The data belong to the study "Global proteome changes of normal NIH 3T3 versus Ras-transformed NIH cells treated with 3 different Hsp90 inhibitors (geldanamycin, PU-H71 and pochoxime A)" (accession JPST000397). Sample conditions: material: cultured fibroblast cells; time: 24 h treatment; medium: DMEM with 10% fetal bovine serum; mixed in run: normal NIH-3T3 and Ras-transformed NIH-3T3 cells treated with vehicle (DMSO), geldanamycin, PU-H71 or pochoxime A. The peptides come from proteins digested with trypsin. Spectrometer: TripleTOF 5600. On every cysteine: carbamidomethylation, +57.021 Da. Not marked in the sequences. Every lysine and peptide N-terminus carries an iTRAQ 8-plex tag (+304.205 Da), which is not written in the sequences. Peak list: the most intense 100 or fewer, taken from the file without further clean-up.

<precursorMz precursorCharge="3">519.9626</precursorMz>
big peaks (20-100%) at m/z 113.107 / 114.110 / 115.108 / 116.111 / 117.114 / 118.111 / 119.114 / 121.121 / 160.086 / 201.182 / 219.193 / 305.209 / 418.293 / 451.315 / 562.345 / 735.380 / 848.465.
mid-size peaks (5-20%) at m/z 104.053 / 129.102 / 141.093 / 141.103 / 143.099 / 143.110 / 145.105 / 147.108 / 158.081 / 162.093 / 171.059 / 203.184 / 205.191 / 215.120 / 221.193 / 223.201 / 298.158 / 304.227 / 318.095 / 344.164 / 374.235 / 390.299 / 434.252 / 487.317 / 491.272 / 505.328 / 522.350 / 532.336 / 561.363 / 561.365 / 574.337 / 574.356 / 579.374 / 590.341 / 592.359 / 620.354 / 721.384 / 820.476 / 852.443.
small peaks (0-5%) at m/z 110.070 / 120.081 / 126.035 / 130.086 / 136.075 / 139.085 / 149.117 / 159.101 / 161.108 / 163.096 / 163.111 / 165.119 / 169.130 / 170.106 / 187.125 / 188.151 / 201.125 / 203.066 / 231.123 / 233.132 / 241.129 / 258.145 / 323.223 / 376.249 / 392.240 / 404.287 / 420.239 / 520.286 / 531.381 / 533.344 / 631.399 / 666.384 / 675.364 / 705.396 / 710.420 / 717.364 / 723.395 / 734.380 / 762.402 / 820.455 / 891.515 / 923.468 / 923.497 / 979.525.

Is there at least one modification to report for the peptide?
No modification to report.

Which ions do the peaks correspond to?
104.053 [immonium M] | 113.107 [tag reporter] | 114.110 [tag reporter] | 115.108 [tag reporter] | 116.111 [tag reporter] | 117.114 [tag reporter] | 118.111 [tag reporter] | 119.114 [tag reporter] | 121.121 [tag reporter] | 318.095 [internal SDD] | 390.299 [a1] | 418.293 [b1] | 451.315 [y1] | 487.317 [b2-H2O] | 505.328 [b2] | 561.365 [y2-H2O] | 562.345 [y2-NH3] | 579.374 [y2] | 592.359 [a3] | 620.354 [b3] | 710.420 [y3] | 717.364 [b4-H2O] | 735.380 [b4] | 848.465 [b5]

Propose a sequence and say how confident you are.
ISDDLMQK [0.99]

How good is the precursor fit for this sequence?
Theory gives m/z 519.9637; the error is then -2.2 ppm.

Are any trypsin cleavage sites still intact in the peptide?
No, none.

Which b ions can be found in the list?
b1, b2, b3, b4 and b5.

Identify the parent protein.
26S proteasome non-ATPase regulatory subunit 3 (Psmd3, P14685), residues 183 to 190.